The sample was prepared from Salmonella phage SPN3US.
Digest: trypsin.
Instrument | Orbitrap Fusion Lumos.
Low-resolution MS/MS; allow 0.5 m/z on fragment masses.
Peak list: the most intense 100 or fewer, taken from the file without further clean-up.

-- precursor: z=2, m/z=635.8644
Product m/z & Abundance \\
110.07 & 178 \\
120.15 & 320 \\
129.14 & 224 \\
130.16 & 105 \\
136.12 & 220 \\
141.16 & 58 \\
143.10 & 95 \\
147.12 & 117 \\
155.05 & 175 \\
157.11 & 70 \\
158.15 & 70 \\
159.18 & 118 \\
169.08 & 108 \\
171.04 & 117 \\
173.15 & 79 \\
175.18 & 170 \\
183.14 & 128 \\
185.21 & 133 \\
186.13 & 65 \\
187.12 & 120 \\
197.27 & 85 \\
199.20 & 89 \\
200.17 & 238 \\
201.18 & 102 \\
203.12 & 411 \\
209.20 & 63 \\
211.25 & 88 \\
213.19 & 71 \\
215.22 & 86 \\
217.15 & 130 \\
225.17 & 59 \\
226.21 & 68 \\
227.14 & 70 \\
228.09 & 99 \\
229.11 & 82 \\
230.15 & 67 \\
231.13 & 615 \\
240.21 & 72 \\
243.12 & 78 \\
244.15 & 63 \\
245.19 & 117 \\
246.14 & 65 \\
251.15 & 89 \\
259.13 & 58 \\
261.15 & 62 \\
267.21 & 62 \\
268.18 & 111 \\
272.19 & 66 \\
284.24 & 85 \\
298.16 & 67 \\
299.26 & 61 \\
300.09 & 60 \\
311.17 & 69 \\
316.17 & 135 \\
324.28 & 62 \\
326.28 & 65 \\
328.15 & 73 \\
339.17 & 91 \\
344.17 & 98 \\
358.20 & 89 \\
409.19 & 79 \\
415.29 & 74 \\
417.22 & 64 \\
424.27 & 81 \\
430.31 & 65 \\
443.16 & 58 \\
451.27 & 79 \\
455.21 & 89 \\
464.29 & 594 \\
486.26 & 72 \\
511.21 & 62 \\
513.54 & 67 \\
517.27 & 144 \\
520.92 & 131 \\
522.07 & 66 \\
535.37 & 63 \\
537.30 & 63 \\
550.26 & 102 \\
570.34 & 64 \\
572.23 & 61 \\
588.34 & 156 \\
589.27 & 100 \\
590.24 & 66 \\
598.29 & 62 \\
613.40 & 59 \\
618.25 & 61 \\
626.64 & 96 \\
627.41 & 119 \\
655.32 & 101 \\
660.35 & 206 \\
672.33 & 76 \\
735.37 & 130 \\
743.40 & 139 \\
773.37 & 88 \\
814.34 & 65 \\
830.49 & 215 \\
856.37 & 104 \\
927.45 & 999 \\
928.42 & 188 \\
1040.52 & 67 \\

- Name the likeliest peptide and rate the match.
  1. MVIPGIATAIER, 99%

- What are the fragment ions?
  157.11 y1-H2O, 158.15 y1-NH3, 175.18 y1, 203.12 a2, 213.19 b2-H2O, 231.13 b2, 316.17 a3, 326.28 b3-H2O, 344.17 b3, 417.22 y3, 464.29 y9^2+, 520.92 y10^2+, 570.34 y11^2+, 572.23 y5-NH3, 660.35 y6, 773.37 y7, 830.49 y8, 927.45 y9, 928.42 y9 isotope, 1040.52 y10

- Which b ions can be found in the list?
  b2 and b3.

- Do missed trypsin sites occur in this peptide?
  Zero.